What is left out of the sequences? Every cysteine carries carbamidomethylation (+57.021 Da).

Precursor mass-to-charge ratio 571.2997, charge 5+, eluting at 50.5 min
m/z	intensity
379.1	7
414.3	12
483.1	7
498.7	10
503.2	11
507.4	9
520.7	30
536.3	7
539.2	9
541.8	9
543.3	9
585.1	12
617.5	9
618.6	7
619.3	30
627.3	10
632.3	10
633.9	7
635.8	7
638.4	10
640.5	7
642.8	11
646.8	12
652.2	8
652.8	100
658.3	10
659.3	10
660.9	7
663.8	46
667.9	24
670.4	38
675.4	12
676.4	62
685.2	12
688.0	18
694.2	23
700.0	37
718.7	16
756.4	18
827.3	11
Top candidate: DAVKAAAEAATTTPVTKKHQMPKHYAS [0.90]
PTMs: none | Calculated mass: 2851.4651 Da | Mass error: -1.0 ppm | Intensity explained: 19% | Backbone bonds with an ion: 4 of 26 | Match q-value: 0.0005 | Species: Schizosaccharomyces pombe | Precursor neutral mass: 2851.462 Da | Residues the ladder does not order: D1-A7, A10-T12, T13-S27
Ion assignments: 414.3 = b4 or b9^2+ | 539.2 = b6-NH3 | 585.1 = y15^3+ | 627.3 = b7 | 676.4 = y18^3+ | 756.4 = b8 | 827.3 = b9

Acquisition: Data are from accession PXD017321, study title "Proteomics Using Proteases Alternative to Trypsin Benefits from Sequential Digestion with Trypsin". Taxon: Schizosaccharomyces pombe OY26. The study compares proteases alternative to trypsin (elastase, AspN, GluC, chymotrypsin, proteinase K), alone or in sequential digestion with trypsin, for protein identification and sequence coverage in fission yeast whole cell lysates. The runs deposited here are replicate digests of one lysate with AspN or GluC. Digest: Asp-N. MS/MS on LTQ Orbitrap Elite, fragmentation by CID. Fragments were measured at unit resolution, so match them within 0.5 m/z.